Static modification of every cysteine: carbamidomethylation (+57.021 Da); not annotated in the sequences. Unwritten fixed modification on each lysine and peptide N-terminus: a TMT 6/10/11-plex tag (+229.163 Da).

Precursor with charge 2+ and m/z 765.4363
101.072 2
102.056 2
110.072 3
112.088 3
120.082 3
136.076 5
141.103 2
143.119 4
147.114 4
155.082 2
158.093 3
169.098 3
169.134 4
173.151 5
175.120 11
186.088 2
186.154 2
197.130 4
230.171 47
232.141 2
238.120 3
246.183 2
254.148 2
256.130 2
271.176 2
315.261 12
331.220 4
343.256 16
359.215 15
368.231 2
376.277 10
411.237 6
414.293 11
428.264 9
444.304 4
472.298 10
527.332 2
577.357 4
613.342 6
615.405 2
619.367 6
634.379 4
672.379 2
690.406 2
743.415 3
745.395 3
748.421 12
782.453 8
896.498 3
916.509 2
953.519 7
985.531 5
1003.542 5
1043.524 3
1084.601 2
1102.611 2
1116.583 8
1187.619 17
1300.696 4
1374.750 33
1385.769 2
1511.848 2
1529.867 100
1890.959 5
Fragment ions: 112.09: immonium R-NH3 | 136.08: immonium Y | 158.09: y1-NH3 | 175.12: y1 | 230.17: whole tag | 232.14: y2 | 238.12: internal-PAS-H2O | 256.13: internal-PAS | 315.26: a1 | 343.26: b1 | 411.24: y4-NH3 | 414.29: b2 | 428.26: y4 | 527.33: y5 | 577.36: b3 | 634.38: b4 | 748.42: b5 | 782.45: y8 | 896.50: y9 | 916.51: b7 | 953.52: y10 | 985.53: b8-H2O | 1003.54: b8 | 1084.60: b9-H2O | 1102.61: b9 | 1116.58: y11 | 1187.62: y12 | 1529.87: parent
Proposed peptide: IAYGNPASVPVGR, secure
Elemental formula: C66[13C]4H113N18[15N]O19
Theoretical neutral mass: 1528.8565 Da
Error: +1.0 ppm
Share of listed intensity explained: 65%
Bonds covered: 10 of 12
Precursor neutral mass: 1528.858 Da
Residues the ladder does not order: P6-A7, P10-V11

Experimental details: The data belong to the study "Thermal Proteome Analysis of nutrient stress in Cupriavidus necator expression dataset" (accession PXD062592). Sample: Cupriavidus necator H16. Recorded for this sample: strain: H16; material: cells. The proteins had been digested by trypsin. The instrument used was Q Exactive. Peaks come from MaxQuant's processed lists, in which most multiply charged fragments are given as 1+.